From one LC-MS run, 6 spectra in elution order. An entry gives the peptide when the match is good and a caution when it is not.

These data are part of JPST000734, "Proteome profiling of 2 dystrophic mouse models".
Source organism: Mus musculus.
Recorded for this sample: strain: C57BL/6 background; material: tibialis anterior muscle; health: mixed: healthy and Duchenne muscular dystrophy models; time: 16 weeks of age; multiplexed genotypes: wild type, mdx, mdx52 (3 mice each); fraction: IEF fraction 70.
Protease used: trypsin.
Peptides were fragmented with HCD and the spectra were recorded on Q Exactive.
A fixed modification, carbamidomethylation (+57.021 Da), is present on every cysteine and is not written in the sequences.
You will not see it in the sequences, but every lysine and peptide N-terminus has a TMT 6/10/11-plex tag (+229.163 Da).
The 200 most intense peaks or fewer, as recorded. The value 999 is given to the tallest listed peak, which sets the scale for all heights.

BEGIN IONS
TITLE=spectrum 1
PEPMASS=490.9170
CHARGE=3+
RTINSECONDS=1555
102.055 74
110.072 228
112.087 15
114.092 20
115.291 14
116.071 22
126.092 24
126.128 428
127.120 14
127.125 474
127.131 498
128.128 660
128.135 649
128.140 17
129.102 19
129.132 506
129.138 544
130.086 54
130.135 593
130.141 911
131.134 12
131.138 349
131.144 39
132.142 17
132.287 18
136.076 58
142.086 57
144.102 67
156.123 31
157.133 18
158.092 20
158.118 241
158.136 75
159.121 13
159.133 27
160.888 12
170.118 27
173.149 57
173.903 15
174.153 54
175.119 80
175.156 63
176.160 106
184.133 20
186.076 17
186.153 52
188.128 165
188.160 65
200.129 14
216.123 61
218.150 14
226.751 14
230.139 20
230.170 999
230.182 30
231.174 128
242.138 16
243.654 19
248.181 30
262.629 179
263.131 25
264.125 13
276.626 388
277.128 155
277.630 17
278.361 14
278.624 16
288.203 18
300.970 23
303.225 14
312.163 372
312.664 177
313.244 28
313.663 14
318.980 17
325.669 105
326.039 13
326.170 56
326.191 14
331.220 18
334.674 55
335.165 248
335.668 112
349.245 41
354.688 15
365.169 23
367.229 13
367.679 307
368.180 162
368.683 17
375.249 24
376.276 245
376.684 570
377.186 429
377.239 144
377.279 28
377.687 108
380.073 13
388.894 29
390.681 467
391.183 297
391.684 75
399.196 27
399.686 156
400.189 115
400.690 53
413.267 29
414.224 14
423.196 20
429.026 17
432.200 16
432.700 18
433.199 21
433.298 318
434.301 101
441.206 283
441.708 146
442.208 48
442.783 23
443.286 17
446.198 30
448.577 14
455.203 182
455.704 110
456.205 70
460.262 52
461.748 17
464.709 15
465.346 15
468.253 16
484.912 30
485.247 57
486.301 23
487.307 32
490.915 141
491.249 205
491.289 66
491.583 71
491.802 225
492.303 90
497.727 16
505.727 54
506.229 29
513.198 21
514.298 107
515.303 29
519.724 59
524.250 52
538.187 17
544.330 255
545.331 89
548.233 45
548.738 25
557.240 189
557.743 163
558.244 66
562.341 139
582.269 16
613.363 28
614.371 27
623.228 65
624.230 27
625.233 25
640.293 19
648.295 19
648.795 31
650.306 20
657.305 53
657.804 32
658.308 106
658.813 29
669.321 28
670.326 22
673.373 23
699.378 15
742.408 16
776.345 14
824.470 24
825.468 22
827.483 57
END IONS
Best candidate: FHVEEEGK and a calcium ion in place of two protons (+37.947 Da), position not fixed by the fragments
Reliability: very likely, 90%
Close rivals: -
Assignments: intact tag 230.170, tag reporter 130.141, tag reporter 128.128, tag reporter 128.135, tag reporter 130.135, tag reporter 129.138, tag reporter 129.132, tag reporter 127.131, tag reporter 127.125, tag reporter 126.128, tag reporter 131.138, y2 433.298, y3-H2O 544.330, y1 376.276, imm. H 110.072, precursor(3+) 13C 491.249, b5(2+) 455.203, b1 377.239, precursor(3+) 490.915, y3 562.341, intact tag 13C 231.174, b5(2+) 13C 455.704, b2 514.298, y2 13C 434.301, y3-H2O 13C 545.331, imm. E 102.055, precursor(3+) 13C2 491.583, b5(2+) 13C2 456.205, b6(2+) 519.724, b7(2+) 548.233, a1 349.245, tag reporter 131.144, b5-H2O(2+) 446.198, precursor-H2O(3+) 484.912, b2 13C 515.303, b3 613.363, b7(2+) 13C 548.738, a2 486.301, y4(2+) 365.169, tag reporter 13C 132.142, tag reporter 128.140, b4 742.408, tag reporter 127.120, tag reporter 131.134

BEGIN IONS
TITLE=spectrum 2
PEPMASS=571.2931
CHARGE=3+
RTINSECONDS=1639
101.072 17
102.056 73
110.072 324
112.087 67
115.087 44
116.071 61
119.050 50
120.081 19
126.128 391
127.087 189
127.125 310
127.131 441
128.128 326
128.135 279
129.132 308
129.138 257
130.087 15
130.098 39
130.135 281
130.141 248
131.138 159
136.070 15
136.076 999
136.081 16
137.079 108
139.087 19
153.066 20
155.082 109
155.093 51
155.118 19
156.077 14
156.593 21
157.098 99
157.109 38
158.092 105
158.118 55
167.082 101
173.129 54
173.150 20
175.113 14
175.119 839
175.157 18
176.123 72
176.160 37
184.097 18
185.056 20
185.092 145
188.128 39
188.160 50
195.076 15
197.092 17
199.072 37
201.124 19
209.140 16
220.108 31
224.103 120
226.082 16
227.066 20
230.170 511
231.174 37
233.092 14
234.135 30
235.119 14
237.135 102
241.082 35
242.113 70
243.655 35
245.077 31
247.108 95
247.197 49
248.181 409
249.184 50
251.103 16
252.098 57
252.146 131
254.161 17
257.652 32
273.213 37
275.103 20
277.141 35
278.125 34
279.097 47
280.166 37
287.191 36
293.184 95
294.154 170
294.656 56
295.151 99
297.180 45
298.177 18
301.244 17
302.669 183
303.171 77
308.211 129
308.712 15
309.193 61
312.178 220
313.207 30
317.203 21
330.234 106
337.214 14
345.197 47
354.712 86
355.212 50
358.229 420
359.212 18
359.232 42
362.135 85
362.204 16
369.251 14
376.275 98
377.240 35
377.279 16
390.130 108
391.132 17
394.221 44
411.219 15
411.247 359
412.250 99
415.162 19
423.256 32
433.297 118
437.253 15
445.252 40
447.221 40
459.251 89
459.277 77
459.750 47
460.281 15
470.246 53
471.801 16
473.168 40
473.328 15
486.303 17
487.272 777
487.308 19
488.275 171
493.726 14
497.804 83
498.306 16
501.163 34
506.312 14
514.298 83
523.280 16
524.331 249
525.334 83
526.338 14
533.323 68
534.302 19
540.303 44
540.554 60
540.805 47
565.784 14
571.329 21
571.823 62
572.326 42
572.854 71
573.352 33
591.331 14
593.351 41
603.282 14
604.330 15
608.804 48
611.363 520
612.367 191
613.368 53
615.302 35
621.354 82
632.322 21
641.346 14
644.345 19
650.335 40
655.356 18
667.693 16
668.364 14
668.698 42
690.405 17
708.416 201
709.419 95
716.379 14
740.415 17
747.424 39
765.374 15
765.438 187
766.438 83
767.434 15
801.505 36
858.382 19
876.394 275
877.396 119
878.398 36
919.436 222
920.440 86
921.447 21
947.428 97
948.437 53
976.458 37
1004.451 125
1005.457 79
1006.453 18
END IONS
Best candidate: QEYD[Dehydrated]EAGPSIVHR
Reliability: likely, 80%
Close rivals: QEYDE[Dehydrated]AGPSIVHR (long shot, 10%)
Assignments (first sequence): imm. Y 136.076, y1 175.119, b2 487.272, y5 611.363, intact tag 230.170, tag reporter 127.131, b1 358.229, tag reporter 126.128, y3 411.247, tag reporter 128.128, imm. H 110.072, tag reporter 127.125, tag reporter 129.132, tag reporter 130.135, tag reporter 128.135, b5 876.394, tag reporter 129.138, y4 524.331, tag reporter 130.141, a6 919.436, y2 312.178, y6 708.416, y5 13C 612.367, int. GP-CO 127.087, y7 765.438, b2 13C 488.275, tag reporter 131.138, int. PS 185.092, b7 1004.451, int. GPS-H2O 224.103, b5 13C 877.396, int. GP 155.082, imm. Y 13C 137.079, int. EYD[Dehydrated] 390.130, a1 330.234, y1-NH3 158.092, int. VH 237.135, int. PS-H2O 167.082, y3 13C 412.250, y2-NH3 295.151, int. PS-CO 157.098, b6 947.428, y6 13C 709.419, y6(2+) 354.712, a6 13C 920.440, y4 13C 525.334, y7 13C 766.438, b7 13C 1005.457, a2 459.277, imm. E 102.056, y1 13C 176.123, int. GPS 242.113, imm. R-NH3 112.087, int. SI-CO 173.129, b2-NH3 470.246, b6 13C 948.437, y5 13C2 613.368, y6(2+) 13C 355.212, y5-H2O(2+) 297.180, y3-NH3 394.221, b1 13C 359.232, y5-H2O 593.351, b3 650.335, y7-H2O 747.424, y1-H2O 157.109, a7 976.458, intact tag 13C 231.174, int. PSI-H2O 280.166, int. D[Dehydrated]E-CO 199.072, b5 13C2 878.398, y2(2+) 156.593, b3-H2O 632.322, a6 13C2 921.447, int. D[Dehydrated]E 227.066, b5-H2O 858.382, int. PSIVH 534.302, int. SI 201.124, int. PSI 298.177, b7 13C2 1006.453, imm. Q 101.072, y6-H2O 690.405, int. EYD[Dehydrated] 13C 391.132, int. VH-CO 209.140, int. SIVH 437.253, a2 13C 460.281, y4 13C2 526.338

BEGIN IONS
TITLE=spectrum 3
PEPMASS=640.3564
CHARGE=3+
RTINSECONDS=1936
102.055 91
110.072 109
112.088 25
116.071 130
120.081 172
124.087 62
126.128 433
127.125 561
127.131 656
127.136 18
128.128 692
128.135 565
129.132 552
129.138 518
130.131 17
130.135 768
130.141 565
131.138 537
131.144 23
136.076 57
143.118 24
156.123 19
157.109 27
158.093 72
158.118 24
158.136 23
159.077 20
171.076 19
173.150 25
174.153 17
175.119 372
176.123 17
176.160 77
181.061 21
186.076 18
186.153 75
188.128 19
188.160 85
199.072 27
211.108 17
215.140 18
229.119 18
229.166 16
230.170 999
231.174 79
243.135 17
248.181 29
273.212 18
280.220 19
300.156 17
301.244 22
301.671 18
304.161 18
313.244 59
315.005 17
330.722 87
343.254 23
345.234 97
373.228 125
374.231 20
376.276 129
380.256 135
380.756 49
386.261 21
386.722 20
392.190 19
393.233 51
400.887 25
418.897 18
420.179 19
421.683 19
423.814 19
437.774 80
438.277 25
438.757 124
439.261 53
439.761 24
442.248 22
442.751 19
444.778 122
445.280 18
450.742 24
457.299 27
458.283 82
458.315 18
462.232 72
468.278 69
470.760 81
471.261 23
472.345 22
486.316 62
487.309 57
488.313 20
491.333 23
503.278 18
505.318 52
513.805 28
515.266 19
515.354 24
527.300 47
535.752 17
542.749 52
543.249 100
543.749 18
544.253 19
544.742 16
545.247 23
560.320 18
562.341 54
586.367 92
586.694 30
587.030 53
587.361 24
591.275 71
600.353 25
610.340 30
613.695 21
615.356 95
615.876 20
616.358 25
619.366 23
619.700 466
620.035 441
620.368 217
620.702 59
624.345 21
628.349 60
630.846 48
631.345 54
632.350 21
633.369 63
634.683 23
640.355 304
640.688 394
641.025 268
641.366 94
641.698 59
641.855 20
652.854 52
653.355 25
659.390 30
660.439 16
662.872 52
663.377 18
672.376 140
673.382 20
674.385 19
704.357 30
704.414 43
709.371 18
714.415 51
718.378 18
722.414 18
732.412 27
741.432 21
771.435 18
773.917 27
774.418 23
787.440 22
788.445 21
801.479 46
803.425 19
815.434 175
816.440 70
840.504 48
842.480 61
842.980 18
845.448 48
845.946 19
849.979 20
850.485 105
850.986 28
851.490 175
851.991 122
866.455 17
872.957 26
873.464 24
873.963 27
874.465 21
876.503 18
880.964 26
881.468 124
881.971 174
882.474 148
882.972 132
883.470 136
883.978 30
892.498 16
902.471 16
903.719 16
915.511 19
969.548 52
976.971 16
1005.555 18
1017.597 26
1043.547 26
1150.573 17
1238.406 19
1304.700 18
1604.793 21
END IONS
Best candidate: E[Methyl]LEGE[Methyl]VESEQKR
Reliability: very likely, 90%
Close rivals: -
Intensity explained: 58%
Bonds covered: 9 of 11
Assignments: intact tag 230.170, tag reporter 130.135, tag reporter 128.128, tag reporter 127.131, tag reporter 128.135, tag reporter 130.141, tag reporter 127.125, tag reporter 129.132, tag reporter 131.138, tag reporter 129.138, tag reporter 126.128, precursor(3+) 13C 640.688, y1 175.119, precursor(3+) 640.355, precursor(3+) 13C2 641.025, b5 815.434, b4 672.376, b1 373.228, y5(2+) 438.757, a1 345.234, b3 615.356, imm. E 102.055, y3(2+) 330.722, intact tag 13C 231.174, y1-NH3 158.093, b5 13C 816.440, b2 486.316, y5(2+) 13C 439.261, y9(2+) 652.854, y11(2+) 773.917, y1-H2O 157.109, b7 1043.547, y9(2+) 13C 653.355, imm. R-NH3 112.088, b3 13C 616.358, y5(2+) 13C2 439.761, y2-NH3 515.354, precursor-NH3(3+) 634.683, tag reporter 131.144, y11(2+) 13C 774.418, a5 787.440, y8(2+) 624.345, a5 13C 788.445, b1 13C 374.231, b4 13C 673.382, y5 876.503, a2 458.315, y6(2+) 503.278, y6 1005.555, tag reporter 127.136, y9 1304.700, int. LEG 300.156, y1 13C 176.123, tag reporter 130.131, y3 660.439

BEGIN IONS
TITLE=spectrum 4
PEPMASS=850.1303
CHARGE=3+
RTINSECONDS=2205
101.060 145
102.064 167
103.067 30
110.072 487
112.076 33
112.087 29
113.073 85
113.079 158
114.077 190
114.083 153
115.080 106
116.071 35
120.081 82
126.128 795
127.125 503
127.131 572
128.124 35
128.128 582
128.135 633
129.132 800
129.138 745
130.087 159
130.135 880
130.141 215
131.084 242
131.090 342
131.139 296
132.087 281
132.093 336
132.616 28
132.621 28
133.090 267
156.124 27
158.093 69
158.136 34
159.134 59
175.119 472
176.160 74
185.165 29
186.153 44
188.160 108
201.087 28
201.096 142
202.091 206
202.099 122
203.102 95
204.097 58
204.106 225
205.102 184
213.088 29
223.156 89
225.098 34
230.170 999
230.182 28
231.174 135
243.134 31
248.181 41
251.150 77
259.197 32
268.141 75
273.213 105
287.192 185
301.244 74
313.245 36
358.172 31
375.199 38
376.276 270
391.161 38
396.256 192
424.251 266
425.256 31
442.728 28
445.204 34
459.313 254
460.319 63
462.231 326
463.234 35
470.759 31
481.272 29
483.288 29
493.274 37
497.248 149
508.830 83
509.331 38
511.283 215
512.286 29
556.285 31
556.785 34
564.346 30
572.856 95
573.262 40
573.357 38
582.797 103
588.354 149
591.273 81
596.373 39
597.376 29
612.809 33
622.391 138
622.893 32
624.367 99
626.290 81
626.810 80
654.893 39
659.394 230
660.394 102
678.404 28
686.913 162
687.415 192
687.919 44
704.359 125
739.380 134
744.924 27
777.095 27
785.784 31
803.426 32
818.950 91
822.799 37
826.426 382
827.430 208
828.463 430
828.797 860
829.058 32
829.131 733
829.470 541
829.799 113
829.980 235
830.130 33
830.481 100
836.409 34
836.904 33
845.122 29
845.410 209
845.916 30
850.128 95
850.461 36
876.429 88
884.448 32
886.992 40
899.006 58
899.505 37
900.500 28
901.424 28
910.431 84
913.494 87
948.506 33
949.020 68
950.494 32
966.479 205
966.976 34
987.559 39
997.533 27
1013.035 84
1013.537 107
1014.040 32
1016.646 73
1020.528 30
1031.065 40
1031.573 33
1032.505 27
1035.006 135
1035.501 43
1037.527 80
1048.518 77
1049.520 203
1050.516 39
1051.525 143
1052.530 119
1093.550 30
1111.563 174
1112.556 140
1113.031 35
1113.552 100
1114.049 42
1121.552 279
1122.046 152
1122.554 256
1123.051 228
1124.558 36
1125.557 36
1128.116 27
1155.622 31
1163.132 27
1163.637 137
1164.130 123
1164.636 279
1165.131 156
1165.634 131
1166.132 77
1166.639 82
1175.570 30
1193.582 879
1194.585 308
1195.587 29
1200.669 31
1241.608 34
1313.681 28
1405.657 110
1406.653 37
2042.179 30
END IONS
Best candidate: GHSLSDGLDEVQKAEM[Oxidation]K selected as M+1
Reliability: very likely, 85%
Close rivals: -
Intensity explained: 48%
Bonds covered: 8 of 16
Assignments: intact tag 230.170, tag reporter 130.135, precursor-CH4SO(3+) 13C 828.797, tag reporter 129.132, tag reporter 126.128, tag reporter 129.138, precursor-CH4SO(3+) 13C2 829.131, tag reporter 128.135, tag reporter 128.128, tag reporter 127.131, precursor-CH4SO(3+) 13C3 829.470, tag reporter 127.125, imm. H 110.072, precursor-CH4SO(3+) 828.463, b6 826.426, tag reporter 131.139, y1 376.276, b2 424.251, y2-CH4SO 459.313, y4-CH4SO 659.394, tag reporter 130.141, b3 511.283, b6 13C 827.430, a2 396.256, b1 287.192, b9 1111.563, y3-CH4SO 588.354, intact tag 13C 231.174, b15(2+) 13C 1013.537, y4-CH4SO 13C 660.394, b4 624.367, b15(2+) 1013.035, y5-CH4SO 1016.646, y2-CH4SO 13C 460.319, a4 596.373, b3-H2O 493.274, tag reporter 128.124, b9(2+) 13C 556.785, a1 259.197, b15(2+) 13C2 1014.040, b2 13C 425.256, b9(2+) 556.285, b9-H2O 1093.550, a4 13C 597.376, b3 13C 512.286, a3 483.288

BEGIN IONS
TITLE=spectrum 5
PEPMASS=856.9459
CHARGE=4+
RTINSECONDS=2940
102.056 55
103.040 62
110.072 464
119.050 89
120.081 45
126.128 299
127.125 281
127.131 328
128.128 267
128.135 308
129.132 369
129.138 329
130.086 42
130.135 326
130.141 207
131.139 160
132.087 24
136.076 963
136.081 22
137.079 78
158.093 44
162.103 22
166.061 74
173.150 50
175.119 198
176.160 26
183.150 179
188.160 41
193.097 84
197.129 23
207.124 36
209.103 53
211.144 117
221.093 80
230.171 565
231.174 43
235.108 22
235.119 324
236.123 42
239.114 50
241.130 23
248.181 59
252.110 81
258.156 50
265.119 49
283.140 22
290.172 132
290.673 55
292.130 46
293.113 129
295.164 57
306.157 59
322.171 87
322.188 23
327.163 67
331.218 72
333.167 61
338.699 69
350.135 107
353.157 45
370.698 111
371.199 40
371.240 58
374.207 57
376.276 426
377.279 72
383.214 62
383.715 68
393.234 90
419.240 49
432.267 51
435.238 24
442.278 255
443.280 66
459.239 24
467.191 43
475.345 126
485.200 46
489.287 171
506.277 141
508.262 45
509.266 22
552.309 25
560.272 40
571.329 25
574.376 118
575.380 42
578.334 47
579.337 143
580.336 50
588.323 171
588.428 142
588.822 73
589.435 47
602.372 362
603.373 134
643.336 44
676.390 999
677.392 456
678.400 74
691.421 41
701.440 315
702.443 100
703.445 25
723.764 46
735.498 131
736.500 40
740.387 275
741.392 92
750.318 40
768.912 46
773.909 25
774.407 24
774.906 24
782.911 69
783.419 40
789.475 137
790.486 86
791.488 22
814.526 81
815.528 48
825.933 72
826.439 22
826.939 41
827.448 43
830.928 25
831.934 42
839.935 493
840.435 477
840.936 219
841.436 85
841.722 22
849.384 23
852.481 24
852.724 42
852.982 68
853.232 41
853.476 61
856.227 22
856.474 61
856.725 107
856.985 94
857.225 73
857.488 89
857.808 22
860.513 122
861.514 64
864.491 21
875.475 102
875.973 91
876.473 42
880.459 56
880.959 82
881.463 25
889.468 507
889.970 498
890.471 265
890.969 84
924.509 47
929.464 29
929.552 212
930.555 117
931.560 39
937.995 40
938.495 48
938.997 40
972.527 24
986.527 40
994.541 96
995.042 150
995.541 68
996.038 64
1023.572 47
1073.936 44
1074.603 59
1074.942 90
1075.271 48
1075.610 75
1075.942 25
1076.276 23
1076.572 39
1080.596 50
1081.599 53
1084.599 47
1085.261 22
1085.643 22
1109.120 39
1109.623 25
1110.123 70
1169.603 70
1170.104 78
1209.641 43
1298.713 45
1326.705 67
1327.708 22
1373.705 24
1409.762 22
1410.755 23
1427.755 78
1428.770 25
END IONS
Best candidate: TTGIVLDSGDGVTHN[Ammonia-loss]VPIYEGYALPHAIM[Oxidation]R
Reliability: likely, 65%
Close rivals: -
Assignments: y6-CH4SO 676.390, imm. Y 136.076, intact tag 230.171, imm. H 110.072, y6-CH4SO 13C 677.392, tag reporter 129.132, b4 602.372, tag reporter 129.138, tag reporter 127.131, tag reporter 130.135, b5 701.440, tag reporter 128.135, tag reporter 126.128, tag reporter 127.125, y6 740.387, tag reporter 128.128, y4-CH4SO 442.278, b7 929.552, tag reporter 130.141, y1 175.119, b3 489.287, tag reporter 131.139, y5-CH4SO 579.337, y4 506.277, y7-CH4SO 789.475, b4 13C 603.373, y5-CH4SO(2+) 290.172, y8-CH4SO 860.513, a4 574.376, b7 13C 930.555, y6(2+) 370.698, int. YEG 350.135, b5 13C 702.443, y6 13C 741.392, y5(2+) 322.171, b16-H2O(2+) 880.959, b6 814.526, imm. Y 13C 137.079, b13-H2O 1427.755, b21(2+) 13C 1170.104, y6-CH4SO 13C2 678.400, b1 331.218, b21(2+) 1169.603, y6-CH4SO(2+) 338.699, b14-H2O(2+) 782.911, b12-H2O 1326.705, y4-CH4SO 13C 443.280, y8-CH4SO 13C 861.514, int. PHA 306.157, y3-CH4SO 371.240, int. PIY 374.207, y5-CH4SO(2+) 13C 290.673, imm. E 102.056, y10-CH4SO 13C 1081.599, b2 432.267, y2-CH4SO 258.156, y5-CH4SO 13C 580.336, y10-CH4SO 1080.596, int. ALPH 419.240, b6 13C 815.528, y8 924.509, y9-CH4SO 1023.572, int. GYA 292.130, y1-NH3 158.093, y5 643.336, intact tag 13C 231.174, y11-CH4SO 1209.641, a4 13C 575.380, int. PIYEG 560.272, b14-H2O(2+) 13C 783.419, y6(2+) 13C 371.199, b19(2+) 1076.572, b7 13C2 931.560, b16-H2O(2+) 13C 881.463, b13-H2O 13C 1428.770, b5 13C2 703.445, y3 435.238, int. HAI 322.188, b12-H2O 13C 1327.708

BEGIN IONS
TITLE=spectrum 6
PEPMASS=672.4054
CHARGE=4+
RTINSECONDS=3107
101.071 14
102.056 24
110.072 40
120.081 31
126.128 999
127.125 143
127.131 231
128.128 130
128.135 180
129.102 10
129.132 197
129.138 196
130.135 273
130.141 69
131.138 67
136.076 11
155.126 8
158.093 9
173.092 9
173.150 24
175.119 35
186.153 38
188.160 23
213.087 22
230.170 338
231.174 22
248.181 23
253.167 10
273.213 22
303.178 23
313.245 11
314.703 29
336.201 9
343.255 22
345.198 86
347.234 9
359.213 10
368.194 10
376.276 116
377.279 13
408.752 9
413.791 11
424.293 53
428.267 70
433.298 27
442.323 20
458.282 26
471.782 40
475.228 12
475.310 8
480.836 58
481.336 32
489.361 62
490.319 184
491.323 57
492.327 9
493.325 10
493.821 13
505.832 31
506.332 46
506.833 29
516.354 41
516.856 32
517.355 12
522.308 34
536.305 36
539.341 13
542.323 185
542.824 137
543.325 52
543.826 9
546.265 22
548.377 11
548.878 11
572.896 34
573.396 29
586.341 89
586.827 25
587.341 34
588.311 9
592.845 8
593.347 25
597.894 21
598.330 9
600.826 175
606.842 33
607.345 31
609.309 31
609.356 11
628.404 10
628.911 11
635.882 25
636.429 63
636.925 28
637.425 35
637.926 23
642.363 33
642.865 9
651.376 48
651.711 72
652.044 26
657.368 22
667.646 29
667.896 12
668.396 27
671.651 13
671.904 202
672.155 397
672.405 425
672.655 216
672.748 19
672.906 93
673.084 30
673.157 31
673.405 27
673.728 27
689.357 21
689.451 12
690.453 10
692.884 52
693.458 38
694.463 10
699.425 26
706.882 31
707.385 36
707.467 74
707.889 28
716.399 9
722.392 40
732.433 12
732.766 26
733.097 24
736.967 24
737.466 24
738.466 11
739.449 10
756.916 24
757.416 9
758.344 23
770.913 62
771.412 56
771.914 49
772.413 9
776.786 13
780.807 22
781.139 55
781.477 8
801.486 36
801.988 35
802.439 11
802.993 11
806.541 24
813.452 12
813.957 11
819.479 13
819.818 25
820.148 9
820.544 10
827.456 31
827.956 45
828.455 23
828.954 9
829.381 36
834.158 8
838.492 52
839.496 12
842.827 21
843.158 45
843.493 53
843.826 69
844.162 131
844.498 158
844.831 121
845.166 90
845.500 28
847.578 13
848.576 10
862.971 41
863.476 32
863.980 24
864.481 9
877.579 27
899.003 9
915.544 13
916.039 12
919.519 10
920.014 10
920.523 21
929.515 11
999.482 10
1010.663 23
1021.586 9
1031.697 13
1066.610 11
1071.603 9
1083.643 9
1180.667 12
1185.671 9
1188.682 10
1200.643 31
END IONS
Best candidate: DLQLRLDEAEQLALKGGK selected as M+2
Reliability: near certain, 99%
Close rivals: -
Intensity explained: 68%
Bonds covered: 16 of 17
Assignments: tag reporter 126.128, precursor(4+) 13C2 672.405, precursor(4+) 13C 672.155, intact tag 230.170, tag reporter 130.135, tag reporter 127.131, precursor(4+) 13C3 672.655, precursor(4+) 671.904, tag reporter 129.132, tag reporter 129.138, b7(2+) 542.323, y3 490.319, tag reporter 128.135, tag reporter 127.125, b7(2+) 13C 542.824, tag reporter 128.128, y1 376.276, b3 586.341, b1 345.198, b5(2+) 428.267, tag reporter 130.141, tag reporter 131.138, b11(2+) 770.913, y5(2+) 480.836, y3 13C 491.323, b11(2+) 13C 771.412, y17(3+) 13C 781.139, y4(2+) 424.293, b5-NH3 838.492, b7(2+) 13C2 543.325, b11(2+) 13C2 771.914, b12(2+) 13C 827.956, y6(2+) 516.354, b13(2+) 862.971, b10(2+) 13C 707.385, y11(2+) 801.486, y11(2+) 13C 801.988, y7(2+) 572.896, b3 13C 587.341, b9(2+) 642.363, b8(2+) 606.842, y5(2+) 13C 481.336, b13(2+) 13C 863.476, y6(2+) 13C 516.856, b10(2+) 706.882, b8(2+) 13C 607.345, b12(2+) 827.456, precursor-NH3(4+) 667.646, y7(2+) 13C 573.396, b10(2+) 13C2 707.889, y2 433.298, b4 699.425, b2 458.282, b15(3+) 13C 732.766, y10(2+) 736.967, b15(3+) 13C2 733.097, b13(2+) 13C2 863.980, y10(2+) 13C 737.466, imm. E 102.056, b12(2+) 13C2 828.455, y17(3+) 780.807, intact tag 13C 231.174, b14(2+) 13C2 920.523, imm. Q 101.071, y13(2+) 915.544, y1 13C 377.279, y6 1031.697, y4 847.578, y6(2+) 13C2 517.355, y13(2+) 13C 916.039, b15(3+) 732.433, precursor-NH3(4+) 13C 667.896, b5-NH3 13C 839.496, b7-NH3 1066.610, b14(2+) 919.519, y4 13C 848.576, b14(2+) 13C 920.014, b9(2+) 13C 642.865, b12(2+) 13C3 828.954, b7 1083.643, y3 13C2 492.327, b13(2+) 13C3 864.481, b7(2+) 13C3 543.826, b8-NH3(2+) 598.330, b11(2+) 13C3 772.413, y17(3+) 13C2 781.477